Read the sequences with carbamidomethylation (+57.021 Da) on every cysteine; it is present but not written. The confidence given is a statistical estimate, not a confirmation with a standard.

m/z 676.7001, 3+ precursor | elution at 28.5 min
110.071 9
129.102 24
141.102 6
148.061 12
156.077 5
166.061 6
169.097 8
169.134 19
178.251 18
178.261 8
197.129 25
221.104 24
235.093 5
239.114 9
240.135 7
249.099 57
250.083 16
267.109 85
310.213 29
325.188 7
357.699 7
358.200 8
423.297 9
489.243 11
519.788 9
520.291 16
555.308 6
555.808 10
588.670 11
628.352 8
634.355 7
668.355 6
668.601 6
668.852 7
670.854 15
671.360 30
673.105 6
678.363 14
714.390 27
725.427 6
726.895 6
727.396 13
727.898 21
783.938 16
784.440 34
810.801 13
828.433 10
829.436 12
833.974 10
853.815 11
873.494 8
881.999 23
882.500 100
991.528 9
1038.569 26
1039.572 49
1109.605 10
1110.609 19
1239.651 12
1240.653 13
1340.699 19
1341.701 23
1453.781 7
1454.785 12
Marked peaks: 148.061 (y1), 489.243 (y4), 714.390 (y6), 357.699 (y6++), 828.433 (y7), 1038.569 (y9), 519.788 (y9++), 1109.605 (y10), 555.308 (y10++), 726.895 (y13++), 267.109 (b2), 249.099 (b2-H2O), 239.114 (a2), 310.213 (PVL internal), 325.188 (PLN internal), 423.297 (PVLL internal), 110.071 (imm(H))
Assignment: EHPVLLTEAPLNPKANRE
Assignment confidence: 90%
Modifications: none
Molecular formula: C89H146N26O28
Calculated monoisotopic mass: 2027.0800 Da
Bond coverage: 8 of 17
Neutral mass: 2027.078 Da
Residues whose order the peaks leave open: E1-H2, P3-L5, L6-E8, P10-L11, P13-K14, A15-R17

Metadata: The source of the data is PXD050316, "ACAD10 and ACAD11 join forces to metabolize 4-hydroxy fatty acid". Sample origin: Homo sapiens. HA/SBP-tagged ACAD10 affinity-purified from HepG2 lysate with anti-HA or streptavidin beads; S-Trap digestion with trypsin/LysC; nano-LC reversed-phase C18 gradient; Orbitrap Fusion Lumos DDA with HCD, Orbitrap MS1/MS2; Proteome Discoverer Sequest search. Recorded for this sample: material: cell lysate affinity pull-down; extract: anti-HA pull-down. The instrument was Orbitrap Fusion Lumos, and the fragmentation method was HCD.